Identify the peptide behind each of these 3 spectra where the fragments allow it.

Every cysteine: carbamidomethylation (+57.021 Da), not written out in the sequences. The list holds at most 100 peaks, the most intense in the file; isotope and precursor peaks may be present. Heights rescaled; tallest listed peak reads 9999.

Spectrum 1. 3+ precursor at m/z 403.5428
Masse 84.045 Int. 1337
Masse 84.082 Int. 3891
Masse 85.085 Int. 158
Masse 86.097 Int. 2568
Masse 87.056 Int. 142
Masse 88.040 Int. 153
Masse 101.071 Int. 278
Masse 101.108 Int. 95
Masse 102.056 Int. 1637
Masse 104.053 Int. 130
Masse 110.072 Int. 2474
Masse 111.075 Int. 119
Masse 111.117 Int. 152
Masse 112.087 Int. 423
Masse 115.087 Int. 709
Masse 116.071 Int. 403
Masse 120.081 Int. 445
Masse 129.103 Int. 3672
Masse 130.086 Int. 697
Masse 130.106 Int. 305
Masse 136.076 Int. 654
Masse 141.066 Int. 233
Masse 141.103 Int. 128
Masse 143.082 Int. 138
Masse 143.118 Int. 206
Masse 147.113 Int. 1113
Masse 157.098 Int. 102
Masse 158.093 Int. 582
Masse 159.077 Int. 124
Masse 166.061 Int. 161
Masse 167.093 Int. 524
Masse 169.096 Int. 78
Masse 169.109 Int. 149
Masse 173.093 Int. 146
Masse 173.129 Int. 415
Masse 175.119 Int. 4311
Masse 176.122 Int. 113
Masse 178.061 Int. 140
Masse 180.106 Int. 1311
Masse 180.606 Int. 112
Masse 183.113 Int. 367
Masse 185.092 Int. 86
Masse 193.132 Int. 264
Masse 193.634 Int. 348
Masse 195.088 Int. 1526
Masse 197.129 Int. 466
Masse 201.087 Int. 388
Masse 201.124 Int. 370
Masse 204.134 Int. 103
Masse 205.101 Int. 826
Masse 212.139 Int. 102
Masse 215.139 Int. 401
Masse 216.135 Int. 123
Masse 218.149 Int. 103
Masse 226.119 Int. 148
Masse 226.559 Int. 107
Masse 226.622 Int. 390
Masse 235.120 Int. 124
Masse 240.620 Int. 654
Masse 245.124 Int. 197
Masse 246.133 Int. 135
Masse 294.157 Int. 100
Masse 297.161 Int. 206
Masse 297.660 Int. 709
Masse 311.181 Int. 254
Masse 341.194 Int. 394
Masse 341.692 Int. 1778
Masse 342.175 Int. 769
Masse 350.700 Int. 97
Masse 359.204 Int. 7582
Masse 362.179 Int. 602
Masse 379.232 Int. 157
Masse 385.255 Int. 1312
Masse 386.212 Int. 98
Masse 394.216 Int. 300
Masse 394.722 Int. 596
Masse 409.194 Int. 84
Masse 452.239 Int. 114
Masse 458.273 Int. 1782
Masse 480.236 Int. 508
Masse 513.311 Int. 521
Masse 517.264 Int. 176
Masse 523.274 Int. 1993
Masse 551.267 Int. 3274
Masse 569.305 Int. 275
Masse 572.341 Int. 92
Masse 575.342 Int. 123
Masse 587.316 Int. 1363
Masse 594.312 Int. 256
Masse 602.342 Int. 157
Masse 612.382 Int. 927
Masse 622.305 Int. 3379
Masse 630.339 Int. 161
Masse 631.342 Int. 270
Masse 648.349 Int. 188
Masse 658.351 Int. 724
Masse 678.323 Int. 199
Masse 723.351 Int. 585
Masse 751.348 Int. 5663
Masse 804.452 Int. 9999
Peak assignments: {"84.05": "E-H2O immonium", "88.04": "D immonium", "102.06": "E immonium", "110.07": "H immonium", "111.08": "H immonium 13C", "112.09": "R-NH3 immonium", "115.09": "internal-AA-CO", "143.08": "internal-AA", "157.10": "internal-PS-CO", "158.09": "y1-NH3", "173.09": "internal-AE-CO", "175.12": "y1", "176.12": "y1 13C", "180.11": "y3(2+)", "180.61": "y3(2+) 13C", "185.09": "internal-PS", "197.13": "internal-VP", "201.09": "internal-AE", "205.10": "b3(2+)", "240.62": "b4(2+)", "245.12": "y2-NH3", "341.19": "y3-H2O", "342.18": "y3-NH3", "359.20": "y3", "409.19": "b3", "452.24": "a4", "458.27": "y4", "480.24": "b4", "523.27": "a5", "551.27": "b5", "569.31": "y5-H2O", "587.32": "y5", "594.31": "a6", "622.31": "b6", "658.35": "y6", "723.35": "a7", "751.35": "b7"}
Proposed sequence: HRDAAAEVPSR (confidence 99%)
Formula: C49H81N19O17 | Error: +0.7 ppm | Residues whose order the peaks leave open: H1-D3, P9-S10

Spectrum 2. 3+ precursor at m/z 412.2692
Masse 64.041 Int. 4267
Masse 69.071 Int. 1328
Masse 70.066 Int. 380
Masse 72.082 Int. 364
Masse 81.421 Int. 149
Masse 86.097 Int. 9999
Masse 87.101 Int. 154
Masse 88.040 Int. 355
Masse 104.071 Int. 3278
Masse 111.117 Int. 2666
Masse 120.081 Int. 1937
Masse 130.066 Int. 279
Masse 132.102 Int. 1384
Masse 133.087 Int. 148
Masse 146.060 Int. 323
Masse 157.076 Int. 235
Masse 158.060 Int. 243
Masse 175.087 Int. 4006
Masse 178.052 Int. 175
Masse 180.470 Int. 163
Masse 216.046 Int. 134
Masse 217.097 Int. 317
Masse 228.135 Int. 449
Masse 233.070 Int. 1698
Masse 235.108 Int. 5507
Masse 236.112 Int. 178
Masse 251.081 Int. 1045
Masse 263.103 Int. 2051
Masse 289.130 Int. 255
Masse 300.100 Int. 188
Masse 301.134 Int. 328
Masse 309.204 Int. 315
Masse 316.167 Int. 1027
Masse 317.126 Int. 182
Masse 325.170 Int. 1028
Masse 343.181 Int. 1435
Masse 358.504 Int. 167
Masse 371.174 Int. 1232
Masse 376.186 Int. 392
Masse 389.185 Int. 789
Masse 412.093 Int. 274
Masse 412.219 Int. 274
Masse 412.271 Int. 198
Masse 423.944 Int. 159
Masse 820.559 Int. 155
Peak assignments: {"86.10": "L/I immonium", "87.10": "L/I immonium 13C", "120.08": "F immonium", "217.10": "b2-H2O", "235.11": "b2", "236.11": "b2 13C", "412.27": "precursor(3+)"}
Proposed sequence: FSLILILFIR (confidence 60%)

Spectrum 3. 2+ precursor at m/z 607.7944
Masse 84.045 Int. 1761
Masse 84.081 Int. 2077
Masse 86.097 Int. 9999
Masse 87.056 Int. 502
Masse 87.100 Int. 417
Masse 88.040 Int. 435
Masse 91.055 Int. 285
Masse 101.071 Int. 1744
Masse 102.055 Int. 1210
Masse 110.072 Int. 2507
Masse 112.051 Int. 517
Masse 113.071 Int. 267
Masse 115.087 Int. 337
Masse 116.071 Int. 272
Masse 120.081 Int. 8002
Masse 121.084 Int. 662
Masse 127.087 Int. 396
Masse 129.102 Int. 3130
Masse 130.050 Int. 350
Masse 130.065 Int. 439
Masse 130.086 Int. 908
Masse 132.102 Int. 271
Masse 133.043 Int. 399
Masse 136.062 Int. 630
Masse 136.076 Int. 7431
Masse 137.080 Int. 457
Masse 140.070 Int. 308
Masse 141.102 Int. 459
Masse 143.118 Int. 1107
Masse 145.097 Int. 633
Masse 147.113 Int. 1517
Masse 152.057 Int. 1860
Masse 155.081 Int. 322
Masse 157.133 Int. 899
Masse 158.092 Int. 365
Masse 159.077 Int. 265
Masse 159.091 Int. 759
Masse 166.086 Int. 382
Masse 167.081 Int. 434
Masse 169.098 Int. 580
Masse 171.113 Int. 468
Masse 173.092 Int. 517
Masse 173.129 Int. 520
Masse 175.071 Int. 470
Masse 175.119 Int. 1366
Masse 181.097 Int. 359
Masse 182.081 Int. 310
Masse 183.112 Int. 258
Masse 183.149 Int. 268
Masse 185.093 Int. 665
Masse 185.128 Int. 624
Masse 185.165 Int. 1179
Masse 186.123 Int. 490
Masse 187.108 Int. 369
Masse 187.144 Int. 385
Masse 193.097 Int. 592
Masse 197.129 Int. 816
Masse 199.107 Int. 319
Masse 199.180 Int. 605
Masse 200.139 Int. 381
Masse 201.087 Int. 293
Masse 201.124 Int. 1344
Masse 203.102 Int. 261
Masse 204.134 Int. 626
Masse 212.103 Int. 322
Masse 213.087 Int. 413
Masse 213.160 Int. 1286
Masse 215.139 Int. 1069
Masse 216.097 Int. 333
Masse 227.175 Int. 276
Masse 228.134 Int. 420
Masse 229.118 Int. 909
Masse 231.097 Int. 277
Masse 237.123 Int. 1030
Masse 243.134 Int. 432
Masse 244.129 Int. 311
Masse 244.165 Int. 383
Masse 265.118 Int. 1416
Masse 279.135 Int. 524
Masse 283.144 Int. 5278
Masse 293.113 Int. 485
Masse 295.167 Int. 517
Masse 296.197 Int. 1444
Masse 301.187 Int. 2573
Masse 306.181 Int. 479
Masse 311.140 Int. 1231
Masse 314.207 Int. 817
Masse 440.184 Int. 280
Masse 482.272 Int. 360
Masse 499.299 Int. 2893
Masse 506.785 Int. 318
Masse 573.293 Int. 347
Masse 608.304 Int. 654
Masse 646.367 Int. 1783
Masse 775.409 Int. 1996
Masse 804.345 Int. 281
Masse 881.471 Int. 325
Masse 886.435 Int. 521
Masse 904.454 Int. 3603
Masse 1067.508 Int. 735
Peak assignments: {"84.05": "E-H2O immonium", "86.10": "L/I immonium", "87.06": "N immonium", "87.10": "L/I immonium 13C", "102.06": "E immonium", "120.08": "F immonium", "121.08": "F immonium 13C", "136.08": "Y immonium", "137.08": "Y immonium 13C", "158.09": "y1-NH3", "175.12": "y1", "200.14": "internal-IN-CO", "228.13": "internal-IN", "265.12": "internal-YE-CO", "283.14": "a2", "293.11": "internal-YE", "311.14": "b2", "440.18": "b3", "482.27": "y4-NH3", "499.30": "y4", "646.37": "y5", "775.41": "y6", "886.44": "y7-H2O", "904.45": "y7", "1067.51": "y8"}
Proposed sequence: FYEEFPINR (confidence 99%)
Formula: C58H79N13O16 | Error: -2.1 ppm | Residues whose order the peaks leave open: P6-N8

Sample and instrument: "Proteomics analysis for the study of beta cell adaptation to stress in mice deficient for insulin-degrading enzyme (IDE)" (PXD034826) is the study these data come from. The specimen is from Mus musculus. The study asks how deficiency of insulin-degrading enzyme (IDE) affects protein homeostasis and the unfolded protein response in pancreatic beta cells. Islets from three IDE knockout and three wild-type non-obese diabetic (NOD) mice were compared by label-free proteomics, each sample injected three times. Protease for the digest: trypsin. Note that the instrument was timsTOF. These are deconvoluted peaks, so an ion of higher charge, the precursor included, can appear at its 1+ m/z.